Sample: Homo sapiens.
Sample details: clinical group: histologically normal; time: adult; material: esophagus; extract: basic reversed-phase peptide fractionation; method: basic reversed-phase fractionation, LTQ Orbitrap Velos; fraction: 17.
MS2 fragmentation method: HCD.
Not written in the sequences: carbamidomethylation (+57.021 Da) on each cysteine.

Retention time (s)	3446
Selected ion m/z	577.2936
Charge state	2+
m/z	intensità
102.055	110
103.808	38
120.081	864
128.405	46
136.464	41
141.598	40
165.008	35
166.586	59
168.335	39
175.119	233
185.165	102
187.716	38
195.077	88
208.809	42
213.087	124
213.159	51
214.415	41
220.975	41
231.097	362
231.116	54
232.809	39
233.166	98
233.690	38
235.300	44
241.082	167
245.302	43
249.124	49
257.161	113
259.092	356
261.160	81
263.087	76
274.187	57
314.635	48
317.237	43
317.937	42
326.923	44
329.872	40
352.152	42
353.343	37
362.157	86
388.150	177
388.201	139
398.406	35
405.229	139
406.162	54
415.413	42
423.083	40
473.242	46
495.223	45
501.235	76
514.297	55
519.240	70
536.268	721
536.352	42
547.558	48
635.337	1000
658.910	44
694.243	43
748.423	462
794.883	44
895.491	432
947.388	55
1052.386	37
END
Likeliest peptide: EEFLVMMVR
Certainty: secure, 99%
PTMs: none
Molecular formula: C51H84N12O14S2
Bond coverage: 7 of 8
From protein: Troponin C, skeletal muscle (TNNC2, P02585)
Location: 74-82
Taxon: Homo sapiens
Marked peaks:
m/z 102.055: a1
m/z 120.081: imm. F
m/z 175.119: y1
m/z 185.165: int. LV-CO
m/z 213.159: int. LV
m/z 231.097: a2
m/z 231.116: int. VM
m/z 233.166: int. FL-CO
m/z 241.082: b2-H2O
m/z 257.161: y2-NH3
m/z 259.092: b2
m/z 261.160: int. FL
m/z 263.087: int. MM
m/z 274.187: y2
m/z 362.157: int. VMM
m/z 388.150: b3-H2O
m/z 388.201: y3-NH3
m/z 405.229: y3
m/z 406.162: b3
m/z 501.235: b4-H2O
m/z 519.240: b4
m/z 536.268: y4
m/z 635.337: y5
m/z 748.423: y6
m/z 895.491: y7